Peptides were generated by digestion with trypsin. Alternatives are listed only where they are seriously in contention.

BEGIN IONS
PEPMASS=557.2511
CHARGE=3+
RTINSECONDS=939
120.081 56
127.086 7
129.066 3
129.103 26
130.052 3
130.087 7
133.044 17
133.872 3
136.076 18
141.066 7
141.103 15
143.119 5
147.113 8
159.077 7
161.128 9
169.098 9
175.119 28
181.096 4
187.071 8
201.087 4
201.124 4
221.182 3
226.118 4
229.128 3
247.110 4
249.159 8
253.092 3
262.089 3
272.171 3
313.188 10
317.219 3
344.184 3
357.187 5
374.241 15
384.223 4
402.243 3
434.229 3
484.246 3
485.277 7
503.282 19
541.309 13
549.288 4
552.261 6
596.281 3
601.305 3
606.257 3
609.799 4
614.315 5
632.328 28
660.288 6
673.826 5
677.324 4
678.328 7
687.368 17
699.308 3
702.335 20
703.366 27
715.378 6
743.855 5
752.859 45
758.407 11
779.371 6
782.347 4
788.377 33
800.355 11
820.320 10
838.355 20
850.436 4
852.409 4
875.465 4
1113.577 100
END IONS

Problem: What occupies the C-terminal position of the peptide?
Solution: That is lysine (K).

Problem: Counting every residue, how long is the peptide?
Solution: The peptide has 14 residues.

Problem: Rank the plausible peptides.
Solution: ADDKETC[+57.0215]FAEEGK[+42.0106]K
Chance of being right: 0.90

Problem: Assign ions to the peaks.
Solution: imm. F 120.081, y1-18 129.103, y1-17 130.087, imm. C(cam) 133.044, imm. K(ac) 143.119, y1 147.113, a2 159.077, b2 187.071, y2 317.219, y3 374.241, y4-18 485.277, y4 503.282, y5-18 614.315, y5 632.328, b6 660.288, y6 703.366, b7 820.320, y7 850.436

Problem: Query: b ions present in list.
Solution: b2, b6 and b7.

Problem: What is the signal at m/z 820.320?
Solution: The signal at m/z 820.320 is annotated b7: the first 7 residues (ADDKETC), charge 1+.

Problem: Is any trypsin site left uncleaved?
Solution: No cut occurred after K4, so the count is 1.

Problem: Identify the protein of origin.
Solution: Albumin (ALB, P02768), residues 585 to 598.